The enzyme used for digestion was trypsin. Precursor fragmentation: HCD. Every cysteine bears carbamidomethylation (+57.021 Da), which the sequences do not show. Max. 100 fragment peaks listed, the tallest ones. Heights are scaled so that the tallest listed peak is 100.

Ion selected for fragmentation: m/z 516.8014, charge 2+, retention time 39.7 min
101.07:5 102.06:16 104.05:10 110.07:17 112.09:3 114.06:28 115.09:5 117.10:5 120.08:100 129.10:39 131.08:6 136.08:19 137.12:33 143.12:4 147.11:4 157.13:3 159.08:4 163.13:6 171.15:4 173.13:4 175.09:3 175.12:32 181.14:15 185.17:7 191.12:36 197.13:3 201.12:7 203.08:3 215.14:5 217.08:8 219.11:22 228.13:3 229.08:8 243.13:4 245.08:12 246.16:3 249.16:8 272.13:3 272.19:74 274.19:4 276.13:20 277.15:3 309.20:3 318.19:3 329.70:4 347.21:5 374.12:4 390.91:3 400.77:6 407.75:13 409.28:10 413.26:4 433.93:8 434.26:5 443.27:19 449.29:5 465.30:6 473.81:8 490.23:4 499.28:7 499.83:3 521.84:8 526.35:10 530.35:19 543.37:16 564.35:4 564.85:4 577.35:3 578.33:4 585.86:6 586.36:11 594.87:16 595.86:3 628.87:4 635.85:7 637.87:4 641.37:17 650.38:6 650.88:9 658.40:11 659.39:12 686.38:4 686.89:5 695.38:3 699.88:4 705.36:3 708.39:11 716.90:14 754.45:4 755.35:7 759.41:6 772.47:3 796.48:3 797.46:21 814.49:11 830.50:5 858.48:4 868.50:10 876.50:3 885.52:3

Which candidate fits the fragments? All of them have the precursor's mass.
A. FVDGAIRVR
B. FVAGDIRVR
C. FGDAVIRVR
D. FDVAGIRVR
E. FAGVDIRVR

The answer is E.

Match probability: 99%
Assigned peaks: imm(F) = 120.08; y4++ = 272.19; a2 = 191.12; y1 = 175.12; b2 = 219.11; y7-NH3 = 797.46; b3 = 276.13; y8++ = 443.27; y5-NH3 = 641.37; y4 = 543.37; y7++ = 407.75; y7 = 814.49; y5 = 658.40; y8-NH3 = 868.50; y4-NH3 = 526.35; b7 = 759.41; y8-H2O++ = 434.26; y2 = 274.19; b8 = 858.48; y5++ = 329.70; y3-NH3 = 413.26; b5 = 490.23; y8 = 885.52; imm(R-NH3) = 112.09; internal GVD = 272.13; internal AGV = 228.13; y7-H2O = 796.48